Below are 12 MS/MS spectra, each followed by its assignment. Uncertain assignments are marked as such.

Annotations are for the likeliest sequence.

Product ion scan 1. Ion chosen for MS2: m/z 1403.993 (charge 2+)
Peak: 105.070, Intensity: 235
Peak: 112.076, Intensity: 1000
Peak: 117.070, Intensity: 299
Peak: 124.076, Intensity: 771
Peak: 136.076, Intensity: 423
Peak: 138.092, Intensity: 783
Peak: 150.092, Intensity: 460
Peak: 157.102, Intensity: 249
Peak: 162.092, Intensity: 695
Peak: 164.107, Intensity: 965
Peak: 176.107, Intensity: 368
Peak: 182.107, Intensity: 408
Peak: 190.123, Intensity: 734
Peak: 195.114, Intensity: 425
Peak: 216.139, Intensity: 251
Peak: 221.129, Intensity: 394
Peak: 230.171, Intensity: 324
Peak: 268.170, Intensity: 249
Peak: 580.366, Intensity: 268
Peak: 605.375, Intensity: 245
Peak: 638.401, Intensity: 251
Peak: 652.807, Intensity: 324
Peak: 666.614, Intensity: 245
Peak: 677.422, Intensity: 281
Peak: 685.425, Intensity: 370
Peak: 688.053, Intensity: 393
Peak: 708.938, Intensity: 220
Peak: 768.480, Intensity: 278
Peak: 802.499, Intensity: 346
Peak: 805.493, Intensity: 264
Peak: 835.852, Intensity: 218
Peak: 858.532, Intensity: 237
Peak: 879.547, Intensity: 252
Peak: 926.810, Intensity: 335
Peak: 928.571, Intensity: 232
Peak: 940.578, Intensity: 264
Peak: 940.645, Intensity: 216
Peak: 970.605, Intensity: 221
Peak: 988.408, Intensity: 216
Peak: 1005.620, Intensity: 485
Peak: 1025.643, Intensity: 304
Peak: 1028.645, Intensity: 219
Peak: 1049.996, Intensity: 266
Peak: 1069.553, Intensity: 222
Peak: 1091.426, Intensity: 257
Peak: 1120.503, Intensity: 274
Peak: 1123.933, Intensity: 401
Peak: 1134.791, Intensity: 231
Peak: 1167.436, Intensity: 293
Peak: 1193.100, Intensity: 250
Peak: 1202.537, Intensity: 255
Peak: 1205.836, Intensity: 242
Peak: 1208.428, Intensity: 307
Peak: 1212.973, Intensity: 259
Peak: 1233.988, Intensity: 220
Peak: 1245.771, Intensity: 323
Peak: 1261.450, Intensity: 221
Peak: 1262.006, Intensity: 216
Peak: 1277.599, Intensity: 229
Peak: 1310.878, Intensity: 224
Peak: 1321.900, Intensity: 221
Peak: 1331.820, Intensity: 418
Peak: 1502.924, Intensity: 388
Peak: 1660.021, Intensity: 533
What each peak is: -
ID: unidentified

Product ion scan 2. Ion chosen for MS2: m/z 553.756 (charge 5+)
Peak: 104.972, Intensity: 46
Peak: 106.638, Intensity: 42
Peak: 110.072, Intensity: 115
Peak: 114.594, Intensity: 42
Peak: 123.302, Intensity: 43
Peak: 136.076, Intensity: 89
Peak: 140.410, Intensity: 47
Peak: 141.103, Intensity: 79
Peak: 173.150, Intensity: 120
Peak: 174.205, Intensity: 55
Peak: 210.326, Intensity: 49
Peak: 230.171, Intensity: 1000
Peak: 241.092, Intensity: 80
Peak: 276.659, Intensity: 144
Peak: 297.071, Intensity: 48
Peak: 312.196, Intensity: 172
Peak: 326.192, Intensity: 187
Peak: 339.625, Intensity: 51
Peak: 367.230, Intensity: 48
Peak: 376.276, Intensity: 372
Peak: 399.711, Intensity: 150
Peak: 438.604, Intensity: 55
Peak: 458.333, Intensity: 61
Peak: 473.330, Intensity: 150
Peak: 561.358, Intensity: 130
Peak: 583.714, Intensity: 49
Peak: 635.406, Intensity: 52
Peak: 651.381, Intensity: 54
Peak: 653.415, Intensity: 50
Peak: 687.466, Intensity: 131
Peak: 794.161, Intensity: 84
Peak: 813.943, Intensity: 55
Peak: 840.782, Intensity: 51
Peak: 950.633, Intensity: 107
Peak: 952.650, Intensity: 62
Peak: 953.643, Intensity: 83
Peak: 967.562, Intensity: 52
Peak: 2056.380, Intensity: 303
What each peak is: -
ID: unidentified

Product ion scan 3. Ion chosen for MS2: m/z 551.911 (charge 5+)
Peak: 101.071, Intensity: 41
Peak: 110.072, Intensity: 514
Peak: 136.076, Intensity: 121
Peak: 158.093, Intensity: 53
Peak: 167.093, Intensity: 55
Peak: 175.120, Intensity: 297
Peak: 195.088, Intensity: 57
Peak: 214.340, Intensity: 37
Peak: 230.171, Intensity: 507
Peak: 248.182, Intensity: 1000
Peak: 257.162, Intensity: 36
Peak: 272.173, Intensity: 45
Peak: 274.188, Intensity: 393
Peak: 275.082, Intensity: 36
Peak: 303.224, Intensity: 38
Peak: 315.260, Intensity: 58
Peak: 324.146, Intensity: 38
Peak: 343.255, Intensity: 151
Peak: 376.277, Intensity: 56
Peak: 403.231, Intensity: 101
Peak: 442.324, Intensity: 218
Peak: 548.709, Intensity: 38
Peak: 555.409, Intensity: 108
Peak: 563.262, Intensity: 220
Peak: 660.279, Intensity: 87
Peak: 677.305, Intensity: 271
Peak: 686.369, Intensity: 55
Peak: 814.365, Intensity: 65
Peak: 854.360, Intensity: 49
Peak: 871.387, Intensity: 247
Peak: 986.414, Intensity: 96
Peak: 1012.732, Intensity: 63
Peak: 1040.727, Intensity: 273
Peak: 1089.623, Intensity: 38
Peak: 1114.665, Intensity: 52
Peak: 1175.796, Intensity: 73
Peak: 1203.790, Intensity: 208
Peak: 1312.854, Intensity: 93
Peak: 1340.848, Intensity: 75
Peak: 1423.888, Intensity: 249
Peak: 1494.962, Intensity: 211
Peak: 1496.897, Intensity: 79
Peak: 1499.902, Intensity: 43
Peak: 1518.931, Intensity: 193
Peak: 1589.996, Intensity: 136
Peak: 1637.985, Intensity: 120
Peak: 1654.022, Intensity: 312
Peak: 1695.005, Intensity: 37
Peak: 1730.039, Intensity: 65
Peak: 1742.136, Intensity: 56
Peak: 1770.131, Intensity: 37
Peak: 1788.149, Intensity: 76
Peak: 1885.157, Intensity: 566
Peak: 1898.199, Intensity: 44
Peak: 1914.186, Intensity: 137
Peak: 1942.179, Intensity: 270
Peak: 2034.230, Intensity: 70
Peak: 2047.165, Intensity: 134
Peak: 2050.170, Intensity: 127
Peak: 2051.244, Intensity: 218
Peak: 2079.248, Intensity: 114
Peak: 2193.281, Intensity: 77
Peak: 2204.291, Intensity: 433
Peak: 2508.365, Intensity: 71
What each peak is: -
ID: unknown

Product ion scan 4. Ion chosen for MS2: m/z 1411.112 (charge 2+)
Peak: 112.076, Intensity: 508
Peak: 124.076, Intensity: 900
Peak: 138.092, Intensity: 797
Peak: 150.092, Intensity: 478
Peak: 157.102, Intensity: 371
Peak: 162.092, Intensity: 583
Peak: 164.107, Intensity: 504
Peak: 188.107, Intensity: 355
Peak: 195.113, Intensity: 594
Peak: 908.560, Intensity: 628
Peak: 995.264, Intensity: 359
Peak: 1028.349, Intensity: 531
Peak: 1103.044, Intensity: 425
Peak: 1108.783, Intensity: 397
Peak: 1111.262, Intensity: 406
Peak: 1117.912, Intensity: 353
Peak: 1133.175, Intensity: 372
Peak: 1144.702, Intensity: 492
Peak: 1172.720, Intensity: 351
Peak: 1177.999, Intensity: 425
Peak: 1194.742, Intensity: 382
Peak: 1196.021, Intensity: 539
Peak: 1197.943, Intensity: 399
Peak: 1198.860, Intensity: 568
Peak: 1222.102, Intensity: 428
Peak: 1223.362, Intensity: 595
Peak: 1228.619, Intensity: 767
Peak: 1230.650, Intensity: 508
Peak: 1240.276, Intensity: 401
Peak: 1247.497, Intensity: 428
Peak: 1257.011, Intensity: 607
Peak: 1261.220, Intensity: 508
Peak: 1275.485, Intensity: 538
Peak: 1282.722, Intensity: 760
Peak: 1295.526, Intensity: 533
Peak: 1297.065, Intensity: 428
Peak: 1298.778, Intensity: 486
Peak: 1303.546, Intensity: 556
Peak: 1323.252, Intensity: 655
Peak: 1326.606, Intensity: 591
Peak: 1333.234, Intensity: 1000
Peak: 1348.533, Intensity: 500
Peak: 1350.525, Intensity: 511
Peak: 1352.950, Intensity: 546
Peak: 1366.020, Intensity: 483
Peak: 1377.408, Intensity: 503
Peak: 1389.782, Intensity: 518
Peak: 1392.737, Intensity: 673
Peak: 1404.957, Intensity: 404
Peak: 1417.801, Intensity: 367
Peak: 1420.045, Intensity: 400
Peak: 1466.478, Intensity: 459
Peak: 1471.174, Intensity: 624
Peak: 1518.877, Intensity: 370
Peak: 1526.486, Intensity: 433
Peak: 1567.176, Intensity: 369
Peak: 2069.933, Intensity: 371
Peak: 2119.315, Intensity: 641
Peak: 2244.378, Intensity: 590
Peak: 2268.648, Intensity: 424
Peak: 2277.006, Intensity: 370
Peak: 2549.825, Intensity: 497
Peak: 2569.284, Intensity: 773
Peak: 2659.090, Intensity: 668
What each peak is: -
ID: no peptide assigned

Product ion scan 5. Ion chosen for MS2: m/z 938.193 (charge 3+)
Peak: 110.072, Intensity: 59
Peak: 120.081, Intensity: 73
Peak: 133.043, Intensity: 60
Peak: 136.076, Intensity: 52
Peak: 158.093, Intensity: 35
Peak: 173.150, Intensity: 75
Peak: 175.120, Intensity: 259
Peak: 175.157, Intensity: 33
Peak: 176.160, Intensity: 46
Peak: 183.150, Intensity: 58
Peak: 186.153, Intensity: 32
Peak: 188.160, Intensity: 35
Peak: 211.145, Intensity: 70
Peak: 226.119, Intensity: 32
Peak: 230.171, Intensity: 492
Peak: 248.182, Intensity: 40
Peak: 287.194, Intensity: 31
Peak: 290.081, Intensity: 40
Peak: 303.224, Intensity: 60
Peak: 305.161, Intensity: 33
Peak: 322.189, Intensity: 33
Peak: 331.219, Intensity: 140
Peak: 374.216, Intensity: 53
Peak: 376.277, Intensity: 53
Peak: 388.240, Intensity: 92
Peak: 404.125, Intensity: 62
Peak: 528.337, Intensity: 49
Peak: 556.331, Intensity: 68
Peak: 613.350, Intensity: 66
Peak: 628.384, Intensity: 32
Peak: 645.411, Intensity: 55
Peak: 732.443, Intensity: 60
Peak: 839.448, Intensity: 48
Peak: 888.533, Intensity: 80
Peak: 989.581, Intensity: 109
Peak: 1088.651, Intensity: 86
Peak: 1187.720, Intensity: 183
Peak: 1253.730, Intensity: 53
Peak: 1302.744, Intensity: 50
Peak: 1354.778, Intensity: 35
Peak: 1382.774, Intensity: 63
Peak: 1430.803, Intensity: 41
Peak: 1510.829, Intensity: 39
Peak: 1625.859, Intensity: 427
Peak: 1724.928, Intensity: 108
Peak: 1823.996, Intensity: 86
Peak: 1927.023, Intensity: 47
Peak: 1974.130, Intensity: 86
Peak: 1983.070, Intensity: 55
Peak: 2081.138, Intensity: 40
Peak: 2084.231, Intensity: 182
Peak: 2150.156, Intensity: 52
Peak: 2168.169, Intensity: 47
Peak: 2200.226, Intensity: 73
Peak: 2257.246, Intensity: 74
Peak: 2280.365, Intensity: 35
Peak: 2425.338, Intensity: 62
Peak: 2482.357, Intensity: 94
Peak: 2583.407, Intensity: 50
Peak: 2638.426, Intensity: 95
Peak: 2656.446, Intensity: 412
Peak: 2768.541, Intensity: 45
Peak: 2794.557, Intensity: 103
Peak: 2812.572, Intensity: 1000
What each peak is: y1 = 175.120; y2 = 322.189; y5 = 645.411; y6 = 732.443; y8 = 888.533; y9 = 989.581; y10 = 1088.651; y11 = 1187.720; y12 = 1302.744; y13 = 1430.803; y16 = 1974.130; y18 = 2200.226; y19 = 2257.246; y21 = 2425.338; y22 = 2482.357; b1 = 331.219; b2 = 388.240; b4 = 556.331; b5 = 613.350; b7 = 839.448; b9 = 1253.730; b10 = 1382.774; b11 = 1510.829; b12 = 1625.859; b13 = 1724.928; b14 = 1823.996; b17 = 2081.138; b18 = 2168.169; y1-NH3 = 158.093; y2-NH3 = 305.161; y5-NH3 = 628.384; b18-H2O = 2150.156; a1 = 303.224; a4 = 528.337; a10 = 1354.778; precursor = 2812.572; internal-PL-CO = 183.150; internal-PL = 211.145; internal-GPA = 226.119; imm(F) = 120.081; cleaved tag = 230.171
ID: (tmt)-TGPAGPEGK(tmt)EQDVVTGVSPLLFR, very strong, 99%
Formula: C120[13C]8H208N30[15N]2O38
Explained intensity: 73%
From protein: Microtubule-associated serine/threonine-protein kinase 2 (MAST2, Q6P0Q8)

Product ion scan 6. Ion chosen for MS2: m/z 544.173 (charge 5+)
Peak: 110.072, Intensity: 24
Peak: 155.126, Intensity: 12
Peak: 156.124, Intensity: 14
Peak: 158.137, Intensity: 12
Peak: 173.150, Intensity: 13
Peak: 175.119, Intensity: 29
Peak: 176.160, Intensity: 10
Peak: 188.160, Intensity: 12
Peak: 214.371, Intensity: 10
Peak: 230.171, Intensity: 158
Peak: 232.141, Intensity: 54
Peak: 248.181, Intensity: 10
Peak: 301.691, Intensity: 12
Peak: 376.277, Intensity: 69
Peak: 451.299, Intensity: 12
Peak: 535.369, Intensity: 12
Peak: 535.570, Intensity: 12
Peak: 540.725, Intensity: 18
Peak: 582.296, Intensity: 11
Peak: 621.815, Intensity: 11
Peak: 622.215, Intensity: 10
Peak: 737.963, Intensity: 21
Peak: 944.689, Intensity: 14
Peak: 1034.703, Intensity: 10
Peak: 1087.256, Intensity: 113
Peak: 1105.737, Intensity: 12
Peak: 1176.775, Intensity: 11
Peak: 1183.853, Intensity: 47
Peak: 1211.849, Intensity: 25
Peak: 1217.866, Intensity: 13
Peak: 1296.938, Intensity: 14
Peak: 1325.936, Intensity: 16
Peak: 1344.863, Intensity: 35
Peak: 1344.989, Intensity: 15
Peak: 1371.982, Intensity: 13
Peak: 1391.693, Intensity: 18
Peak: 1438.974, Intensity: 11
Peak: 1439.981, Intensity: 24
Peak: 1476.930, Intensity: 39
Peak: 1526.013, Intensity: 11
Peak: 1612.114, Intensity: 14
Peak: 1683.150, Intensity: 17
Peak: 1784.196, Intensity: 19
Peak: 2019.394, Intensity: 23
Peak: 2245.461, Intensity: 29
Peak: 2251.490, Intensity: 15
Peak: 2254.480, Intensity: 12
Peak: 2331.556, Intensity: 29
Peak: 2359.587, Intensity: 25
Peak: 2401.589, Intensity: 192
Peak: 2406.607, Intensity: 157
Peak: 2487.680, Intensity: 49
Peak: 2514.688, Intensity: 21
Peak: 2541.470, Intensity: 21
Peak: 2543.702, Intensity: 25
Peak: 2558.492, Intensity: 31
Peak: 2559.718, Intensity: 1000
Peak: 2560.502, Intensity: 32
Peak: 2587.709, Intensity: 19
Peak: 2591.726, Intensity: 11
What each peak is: -
ID: no peptide assigned

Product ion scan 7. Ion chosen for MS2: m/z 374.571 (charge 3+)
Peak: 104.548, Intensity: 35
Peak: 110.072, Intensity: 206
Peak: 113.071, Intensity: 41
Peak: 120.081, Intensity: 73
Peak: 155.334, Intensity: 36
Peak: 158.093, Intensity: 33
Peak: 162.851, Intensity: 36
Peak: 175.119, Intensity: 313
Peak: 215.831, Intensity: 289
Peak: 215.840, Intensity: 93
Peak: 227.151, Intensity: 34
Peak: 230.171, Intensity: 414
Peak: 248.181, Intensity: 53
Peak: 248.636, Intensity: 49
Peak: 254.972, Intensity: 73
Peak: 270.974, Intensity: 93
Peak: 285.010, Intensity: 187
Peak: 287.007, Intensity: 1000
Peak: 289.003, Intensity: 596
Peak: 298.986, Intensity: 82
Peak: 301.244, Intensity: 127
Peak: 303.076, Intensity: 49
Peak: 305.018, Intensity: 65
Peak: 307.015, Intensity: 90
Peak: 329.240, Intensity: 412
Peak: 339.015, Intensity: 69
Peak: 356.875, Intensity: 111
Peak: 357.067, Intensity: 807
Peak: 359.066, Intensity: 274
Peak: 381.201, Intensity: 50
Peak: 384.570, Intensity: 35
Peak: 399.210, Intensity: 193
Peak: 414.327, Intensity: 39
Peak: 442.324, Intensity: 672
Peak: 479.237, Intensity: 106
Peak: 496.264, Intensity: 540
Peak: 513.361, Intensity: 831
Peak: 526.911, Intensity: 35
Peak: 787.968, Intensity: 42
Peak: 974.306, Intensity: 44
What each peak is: y1 = 175.119; y3 = 399.210; y4 = 496.264; y4 2+ = 248.636; b1 = 329.240; b2 = 442.324; b3 = 513.361; y1-NH3 = 158.093; y3-H2O = 381.201; y4-NH3 = 479.237; a1 = 301.244; a2 = 414.327; imm(H) = 110.072; cleaved tag = 230.171
ID: (tmt)-VLALPSHR, strong, 90%
Formula: C48[13C]4H89N14[15N]O12
Explained intensity: 48%
From protein: RNA-binding protein 28 (RBM28, Q9NW13)

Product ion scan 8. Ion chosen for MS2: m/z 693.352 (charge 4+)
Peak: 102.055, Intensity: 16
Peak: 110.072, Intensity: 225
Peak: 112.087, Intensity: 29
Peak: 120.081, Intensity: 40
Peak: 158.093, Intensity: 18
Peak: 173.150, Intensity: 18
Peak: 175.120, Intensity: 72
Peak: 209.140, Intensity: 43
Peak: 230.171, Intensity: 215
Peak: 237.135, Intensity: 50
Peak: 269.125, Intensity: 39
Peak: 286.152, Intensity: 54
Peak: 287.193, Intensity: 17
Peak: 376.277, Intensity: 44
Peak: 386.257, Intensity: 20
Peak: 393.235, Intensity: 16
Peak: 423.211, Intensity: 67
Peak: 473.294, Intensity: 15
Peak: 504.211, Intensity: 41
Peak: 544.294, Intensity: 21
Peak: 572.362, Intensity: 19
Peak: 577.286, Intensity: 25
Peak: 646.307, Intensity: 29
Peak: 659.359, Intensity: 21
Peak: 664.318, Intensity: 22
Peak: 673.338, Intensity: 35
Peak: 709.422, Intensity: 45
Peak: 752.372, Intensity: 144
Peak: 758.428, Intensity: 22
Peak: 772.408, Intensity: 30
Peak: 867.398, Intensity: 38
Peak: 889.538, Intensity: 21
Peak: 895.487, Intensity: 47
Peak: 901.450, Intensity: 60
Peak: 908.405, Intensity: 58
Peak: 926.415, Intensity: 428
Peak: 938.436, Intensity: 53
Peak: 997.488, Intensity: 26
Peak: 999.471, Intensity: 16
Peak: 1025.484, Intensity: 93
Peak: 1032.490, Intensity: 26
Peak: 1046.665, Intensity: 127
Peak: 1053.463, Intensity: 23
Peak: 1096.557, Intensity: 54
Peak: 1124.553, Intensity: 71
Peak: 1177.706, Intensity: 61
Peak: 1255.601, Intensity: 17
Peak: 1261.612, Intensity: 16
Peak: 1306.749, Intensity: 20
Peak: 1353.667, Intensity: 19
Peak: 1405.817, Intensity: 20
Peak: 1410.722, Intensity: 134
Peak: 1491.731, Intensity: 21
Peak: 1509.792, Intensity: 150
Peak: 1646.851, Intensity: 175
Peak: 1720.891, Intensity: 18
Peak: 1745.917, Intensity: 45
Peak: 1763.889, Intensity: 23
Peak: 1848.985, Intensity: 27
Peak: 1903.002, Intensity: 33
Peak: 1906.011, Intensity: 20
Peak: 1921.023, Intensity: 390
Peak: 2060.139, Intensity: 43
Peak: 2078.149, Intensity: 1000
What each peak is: -
ID: unidentified

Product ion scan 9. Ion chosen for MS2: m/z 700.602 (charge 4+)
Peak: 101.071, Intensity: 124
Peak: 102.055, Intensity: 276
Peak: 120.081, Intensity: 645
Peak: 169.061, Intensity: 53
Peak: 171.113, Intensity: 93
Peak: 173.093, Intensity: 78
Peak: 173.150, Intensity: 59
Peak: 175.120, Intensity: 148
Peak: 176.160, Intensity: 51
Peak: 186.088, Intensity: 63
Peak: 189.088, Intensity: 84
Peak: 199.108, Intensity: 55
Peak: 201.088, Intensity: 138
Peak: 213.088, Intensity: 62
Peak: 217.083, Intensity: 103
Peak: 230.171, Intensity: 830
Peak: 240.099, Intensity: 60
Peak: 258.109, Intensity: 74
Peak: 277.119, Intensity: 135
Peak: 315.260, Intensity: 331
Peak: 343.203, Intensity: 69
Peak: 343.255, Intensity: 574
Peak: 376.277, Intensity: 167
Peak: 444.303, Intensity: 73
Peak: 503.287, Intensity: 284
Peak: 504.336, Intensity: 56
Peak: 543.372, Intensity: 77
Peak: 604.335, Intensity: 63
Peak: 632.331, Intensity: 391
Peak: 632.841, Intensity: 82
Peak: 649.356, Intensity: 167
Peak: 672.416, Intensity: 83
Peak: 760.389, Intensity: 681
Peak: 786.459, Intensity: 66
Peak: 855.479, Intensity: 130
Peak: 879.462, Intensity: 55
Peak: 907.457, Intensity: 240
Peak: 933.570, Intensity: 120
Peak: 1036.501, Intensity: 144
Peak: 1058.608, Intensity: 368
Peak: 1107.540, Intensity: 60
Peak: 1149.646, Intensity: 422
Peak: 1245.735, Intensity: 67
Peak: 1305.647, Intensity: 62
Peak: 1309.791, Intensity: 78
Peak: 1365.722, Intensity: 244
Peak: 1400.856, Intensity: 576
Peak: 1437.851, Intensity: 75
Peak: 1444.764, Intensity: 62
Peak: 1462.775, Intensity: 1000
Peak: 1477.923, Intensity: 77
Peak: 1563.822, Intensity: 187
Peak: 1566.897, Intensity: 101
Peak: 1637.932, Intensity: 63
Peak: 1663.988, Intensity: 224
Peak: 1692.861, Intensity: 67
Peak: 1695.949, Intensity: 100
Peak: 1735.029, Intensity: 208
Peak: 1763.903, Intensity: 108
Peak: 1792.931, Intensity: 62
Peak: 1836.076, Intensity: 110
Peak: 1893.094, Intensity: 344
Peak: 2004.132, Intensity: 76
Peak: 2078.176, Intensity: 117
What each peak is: y1 = 175.120; y6 = 933.570; y8 = 1149.646; y9 2+ = 632.841; y10 = 1365.722; y11 = 1462.775; y12 = 1563.822; y13 = 1692.861; y14 = 1763.903; b1 = 343.255; b2 = 503.287; b3 = 632.331; b4 = 760.389; b5 = 907.457; b6 = 1036.501; b7 = 1107.540; y11-H2O = 1444.764; a1 = 315.260; a3 = 604.335; a5 = 879.462; internal-TP-CO = 171.113; internal-EA-CO = 173.093; internal-TD-CO = 189.088; internal-TP = 199.108; internal-EA = 201.088; internal-TD = 217.083; internal-EQ-H2O = 240.099; internal-EQ = 258.109; internal-FE = 277.119; imm(Q) = 101.071; imm(E) = 102.055; imm(F) = 120.081; cleaved tag = 230.171
ID: (tmt)-IC(cam)EQFEAETPTDSETTQK(tmt)AR, very strong, 99%
Formula: C112[13C]8H193N29[15N]2O43S
Explained intensity: 67%
From protein: Peroxisomal biogenesis factor 19 (PEX19, P40855)

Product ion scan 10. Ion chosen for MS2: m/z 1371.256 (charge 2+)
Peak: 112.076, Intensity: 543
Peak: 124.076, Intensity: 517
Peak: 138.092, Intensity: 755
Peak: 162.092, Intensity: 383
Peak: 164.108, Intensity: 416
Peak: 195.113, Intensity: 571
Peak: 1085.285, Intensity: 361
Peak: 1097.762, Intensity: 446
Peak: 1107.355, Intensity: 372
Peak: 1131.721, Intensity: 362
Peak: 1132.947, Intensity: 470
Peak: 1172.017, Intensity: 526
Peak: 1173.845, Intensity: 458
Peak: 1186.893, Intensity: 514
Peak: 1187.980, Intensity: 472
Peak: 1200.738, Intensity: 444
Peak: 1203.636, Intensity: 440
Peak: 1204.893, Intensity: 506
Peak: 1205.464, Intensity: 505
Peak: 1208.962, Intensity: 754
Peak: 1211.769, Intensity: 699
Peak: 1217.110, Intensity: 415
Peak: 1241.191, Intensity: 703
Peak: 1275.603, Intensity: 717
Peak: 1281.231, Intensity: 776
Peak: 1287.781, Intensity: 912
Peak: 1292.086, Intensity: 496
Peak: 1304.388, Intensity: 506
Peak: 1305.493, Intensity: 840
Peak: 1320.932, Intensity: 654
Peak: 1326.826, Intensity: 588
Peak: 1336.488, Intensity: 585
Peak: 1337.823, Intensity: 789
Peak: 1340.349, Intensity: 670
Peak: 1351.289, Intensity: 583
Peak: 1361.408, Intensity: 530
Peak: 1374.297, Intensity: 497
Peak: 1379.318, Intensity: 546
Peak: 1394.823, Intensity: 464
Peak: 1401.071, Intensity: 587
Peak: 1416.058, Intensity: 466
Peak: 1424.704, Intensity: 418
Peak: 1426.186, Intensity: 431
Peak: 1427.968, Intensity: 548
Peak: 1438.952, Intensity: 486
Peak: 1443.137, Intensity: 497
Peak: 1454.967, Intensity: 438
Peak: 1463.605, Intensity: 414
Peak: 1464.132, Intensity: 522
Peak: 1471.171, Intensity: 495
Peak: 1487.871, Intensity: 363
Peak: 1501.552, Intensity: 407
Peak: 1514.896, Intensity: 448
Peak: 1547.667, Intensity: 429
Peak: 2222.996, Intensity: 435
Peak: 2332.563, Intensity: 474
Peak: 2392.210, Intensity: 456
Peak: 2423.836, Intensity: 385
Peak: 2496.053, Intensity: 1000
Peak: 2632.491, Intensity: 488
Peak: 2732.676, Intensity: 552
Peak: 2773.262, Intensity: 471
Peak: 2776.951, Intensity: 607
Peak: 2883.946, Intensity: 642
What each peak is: -
ID: none found

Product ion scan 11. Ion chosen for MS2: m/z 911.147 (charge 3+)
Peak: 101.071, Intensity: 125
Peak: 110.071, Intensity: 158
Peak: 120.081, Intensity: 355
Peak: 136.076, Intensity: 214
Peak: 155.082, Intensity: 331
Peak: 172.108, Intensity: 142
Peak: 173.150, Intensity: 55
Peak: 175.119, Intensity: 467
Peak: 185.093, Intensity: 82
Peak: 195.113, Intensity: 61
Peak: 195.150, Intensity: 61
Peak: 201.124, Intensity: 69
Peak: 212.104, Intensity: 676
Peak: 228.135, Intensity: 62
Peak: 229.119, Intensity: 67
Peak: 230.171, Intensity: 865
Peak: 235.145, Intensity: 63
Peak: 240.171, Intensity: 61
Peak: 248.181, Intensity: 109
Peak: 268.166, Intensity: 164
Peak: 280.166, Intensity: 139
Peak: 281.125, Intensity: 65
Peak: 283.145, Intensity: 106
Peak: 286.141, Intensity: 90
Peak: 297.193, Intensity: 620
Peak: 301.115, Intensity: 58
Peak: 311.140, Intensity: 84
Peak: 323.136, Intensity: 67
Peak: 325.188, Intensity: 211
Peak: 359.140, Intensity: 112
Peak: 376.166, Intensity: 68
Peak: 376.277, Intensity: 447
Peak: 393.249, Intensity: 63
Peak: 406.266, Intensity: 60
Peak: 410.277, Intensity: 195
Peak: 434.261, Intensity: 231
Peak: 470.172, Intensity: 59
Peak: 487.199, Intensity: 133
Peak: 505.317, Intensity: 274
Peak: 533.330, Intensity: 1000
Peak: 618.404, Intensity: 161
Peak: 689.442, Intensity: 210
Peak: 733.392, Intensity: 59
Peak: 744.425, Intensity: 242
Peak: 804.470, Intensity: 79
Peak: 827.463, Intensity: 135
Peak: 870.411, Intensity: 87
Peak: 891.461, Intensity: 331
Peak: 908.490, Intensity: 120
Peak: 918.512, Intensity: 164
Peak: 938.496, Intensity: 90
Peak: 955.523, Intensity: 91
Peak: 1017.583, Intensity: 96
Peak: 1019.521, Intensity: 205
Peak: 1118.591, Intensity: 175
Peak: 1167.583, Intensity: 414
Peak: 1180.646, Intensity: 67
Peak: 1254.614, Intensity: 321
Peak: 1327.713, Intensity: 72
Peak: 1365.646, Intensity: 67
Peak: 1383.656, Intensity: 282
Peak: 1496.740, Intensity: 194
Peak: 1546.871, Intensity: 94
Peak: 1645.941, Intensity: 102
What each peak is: -
ID: no reliable match

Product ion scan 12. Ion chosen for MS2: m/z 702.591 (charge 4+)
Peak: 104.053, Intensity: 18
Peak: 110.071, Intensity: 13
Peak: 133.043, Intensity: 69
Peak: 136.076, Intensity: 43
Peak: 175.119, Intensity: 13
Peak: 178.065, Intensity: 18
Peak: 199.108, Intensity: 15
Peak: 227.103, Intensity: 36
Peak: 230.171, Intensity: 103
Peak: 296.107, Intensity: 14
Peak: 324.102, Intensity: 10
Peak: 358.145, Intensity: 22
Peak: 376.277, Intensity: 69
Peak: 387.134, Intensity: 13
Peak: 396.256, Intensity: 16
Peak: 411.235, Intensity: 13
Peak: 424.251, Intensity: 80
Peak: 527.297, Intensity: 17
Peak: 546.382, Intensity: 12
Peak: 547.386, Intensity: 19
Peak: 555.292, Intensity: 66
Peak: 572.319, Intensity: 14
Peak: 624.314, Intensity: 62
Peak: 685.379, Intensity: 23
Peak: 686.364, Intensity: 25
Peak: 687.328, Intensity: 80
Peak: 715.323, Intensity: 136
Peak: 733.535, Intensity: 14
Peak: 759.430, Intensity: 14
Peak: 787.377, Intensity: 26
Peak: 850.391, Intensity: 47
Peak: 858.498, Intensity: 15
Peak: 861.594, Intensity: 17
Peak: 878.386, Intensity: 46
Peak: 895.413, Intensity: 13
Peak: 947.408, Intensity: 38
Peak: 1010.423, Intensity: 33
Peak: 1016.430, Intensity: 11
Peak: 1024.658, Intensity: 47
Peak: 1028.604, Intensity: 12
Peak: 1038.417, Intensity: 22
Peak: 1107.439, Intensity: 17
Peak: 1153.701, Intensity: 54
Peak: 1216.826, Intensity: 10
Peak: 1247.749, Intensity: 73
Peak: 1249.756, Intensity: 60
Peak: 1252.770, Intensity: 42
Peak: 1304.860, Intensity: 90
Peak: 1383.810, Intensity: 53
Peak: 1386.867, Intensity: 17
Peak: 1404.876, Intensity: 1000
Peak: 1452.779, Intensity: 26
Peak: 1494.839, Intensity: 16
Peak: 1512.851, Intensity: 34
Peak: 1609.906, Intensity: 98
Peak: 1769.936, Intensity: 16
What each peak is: y1 = 376.277; y2 = 733.535; y3 = 861.594; y4 = 1024.658; y5 = 1153.701; y6 = 1252.770; y7 = 1383.810; y8 = 1512.851; y9 = 1609.906; y10 = 1769.936; b2 = 424.251; b3 = 555.292; b4 = 715.323; b5 = 878.386; b6 = 1038.417; y8-H2O = 1494.839; a2 = 396.256; a3 = 527.297; a4 = 687.328; a5 = 850.391; a6 = 1010.423; internal-PEM = 358.145; internal-C(cam)PE = 387.134; imm(M) = 104.053; imm(H) = 110.071; imm(C(cam)) = 133.043; imm(Y) = 136.076; cleaved tag = 230.171
ID: (tmt)-GHMC(cam)YC(cam)C(cam)PEMVEYQK(tmt)K(tmt), very strong, 99%
Formula: C112[13C]12H194N27[15N]3O33S5
Explained intensity: 43%
From protein: Pogo transposable element with ZNF domain (POGZ, Q7Z3K3)

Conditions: Sample: Homo sapiens. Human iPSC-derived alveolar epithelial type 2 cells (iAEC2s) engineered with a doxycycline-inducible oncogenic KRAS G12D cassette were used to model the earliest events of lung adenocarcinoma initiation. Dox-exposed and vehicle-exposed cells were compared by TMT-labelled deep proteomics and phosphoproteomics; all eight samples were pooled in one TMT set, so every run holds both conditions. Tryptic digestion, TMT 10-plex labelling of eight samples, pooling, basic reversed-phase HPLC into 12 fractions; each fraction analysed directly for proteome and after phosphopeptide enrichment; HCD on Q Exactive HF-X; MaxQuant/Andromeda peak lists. Proteolysis: trypsin. The mass spectrometer was Q Exactive HF-X. Processing: isotope clusters collapsed and converted to charge 1; other peaks left as measured.